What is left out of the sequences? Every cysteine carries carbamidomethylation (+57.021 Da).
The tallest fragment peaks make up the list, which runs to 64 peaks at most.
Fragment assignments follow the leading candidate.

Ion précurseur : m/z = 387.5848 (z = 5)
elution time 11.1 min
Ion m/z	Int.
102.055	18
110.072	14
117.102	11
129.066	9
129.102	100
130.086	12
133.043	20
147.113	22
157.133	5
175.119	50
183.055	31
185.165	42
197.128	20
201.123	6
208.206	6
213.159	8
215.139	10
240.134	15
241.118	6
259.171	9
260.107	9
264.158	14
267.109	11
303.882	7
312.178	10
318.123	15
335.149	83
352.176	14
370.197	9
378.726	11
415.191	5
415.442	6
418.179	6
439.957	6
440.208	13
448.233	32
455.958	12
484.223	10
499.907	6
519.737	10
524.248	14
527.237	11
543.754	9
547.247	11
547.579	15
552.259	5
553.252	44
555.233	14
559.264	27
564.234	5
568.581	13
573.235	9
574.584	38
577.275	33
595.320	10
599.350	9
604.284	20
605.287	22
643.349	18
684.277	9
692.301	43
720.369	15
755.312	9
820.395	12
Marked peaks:
| m/z | ion |
|---|---|
| 102.055 | E immonium |
| 110.072 | H immonium |
| 133.043 | C(cam) immonium |
| 175.119 | y1 |
| 185.165 | a2 |
| 213.159 | b2 |
| 318.123 | y2-NH3 |
| 335.149 | y2 |
| 440.208 | b7-NH3++ |
| 448.233 | y3 |
| 484.223 | y7++ |
| 519.737 | y8++ |
| 524.248 | internal KEHE |
| 555.233 | internal CKEH |
| 559.264 | y4-H2O |
| 574.584 | y13+++ |
| 577.275 | y4 |
| 692.301 | y5 |
| 820.395 | y6 |
Rank 1: LVCKEHEAM(ox)KDELCR [confident, 99%]
Mods: oxidation on M9; Precursor mass error: +1.0 ppm; Source protein: Microfibrillar-associated protein 5 (MFAP5, Q13361); Species: Homo sapiens; Neutral mass: 1932.888 Da

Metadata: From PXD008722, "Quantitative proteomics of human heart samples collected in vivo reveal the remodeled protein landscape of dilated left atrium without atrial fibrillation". Material from Homo sapiens was analysed. Recorded for this sample: material: right atrium biopsy; clinical group: mitral valve regurgitation; fraction: 1. The digest was prepared with trypsin. Instrument: Q Exactive, HCD.